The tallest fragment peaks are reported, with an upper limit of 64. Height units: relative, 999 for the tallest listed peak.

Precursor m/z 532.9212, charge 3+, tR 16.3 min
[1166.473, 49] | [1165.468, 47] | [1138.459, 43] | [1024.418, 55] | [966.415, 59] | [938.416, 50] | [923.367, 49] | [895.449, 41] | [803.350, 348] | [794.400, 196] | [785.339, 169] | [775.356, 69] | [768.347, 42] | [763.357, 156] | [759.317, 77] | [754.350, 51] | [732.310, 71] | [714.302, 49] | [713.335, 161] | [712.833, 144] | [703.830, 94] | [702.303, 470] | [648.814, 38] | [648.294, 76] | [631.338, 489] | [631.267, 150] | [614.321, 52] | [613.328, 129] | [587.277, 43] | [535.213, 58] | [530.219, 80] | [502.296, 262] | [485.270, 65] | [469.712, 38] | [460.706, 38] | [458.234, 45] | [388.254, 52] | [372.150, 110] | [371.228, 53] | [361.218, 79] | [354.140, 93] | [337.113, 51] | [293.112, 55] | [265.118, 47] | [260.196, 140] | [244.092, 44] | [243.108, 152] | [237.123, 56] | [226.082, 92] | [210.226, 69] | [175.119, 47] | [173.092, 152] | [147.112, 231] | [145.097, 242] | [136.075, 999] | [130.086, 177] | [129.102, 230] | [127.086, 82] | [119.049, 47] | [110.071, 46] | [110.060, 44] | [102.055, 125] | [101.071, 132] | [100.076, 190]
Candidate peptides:
1. ATEREDTYENQIK (99%)
PTMs: none | Elemental formula: C66H105N19O27 | Monoisotopic mass: 1595.7427 Da | Mass error: -0.6 ppm | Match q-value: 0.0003
Annotated peaks: immonium Q at 101.071 | immonium E at 102.055 | y1-H2O at 129.102 | y1-NH3 at 130.086 | immonium Y at 136.075 | a2 at 145.097 | y1 at 147.112 | b2 at 173.092 | int(EN-H2O) at 226.082 | int(TY-CO) at 237.123 | int(NQ) at 243.108 | int(EN) at 244.092 | y2 at 260.196 | int(TY) at 265.118 | int(YE) at 293.112 | int(ENQ-H2O) at 354.140 | y3-NH3 at 371.228 | int(ENQ) at 372.150 | y3 at 388.254 | b4 at 458.234 | y4-NH3 at 485.270 | y4 at 502.296 | int(ERED) at 530.219 | int(YENQ) at 535.213 | b5 at 587.277 | y5-H2O at 613.328 | y5 at 631.338 | b6 at 702.303 | y11-H2O^2 at 703.830 | y11^2 at 712.833 | y11^2 isotope at 713.335 | y12-H2O^2 at 754.350 | y12^2 at 763.357 | a7 at 775.356 | b7-H2O at 785.339 | y6 at 794.400 | b7 at 803.350 | y7 at 895.449 | a8 at 938.416 | b8 at 966.415

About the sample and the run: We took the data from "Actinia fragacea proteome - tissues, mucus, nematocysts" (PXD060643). Material from Actinia fragacea was analysed. Experimental condition: extract: SDT buffer protein extract, trypsin digest. Proteolysis was carried out with trypsin. MS2 spectra: HCD, acquired on Q Exactive HF.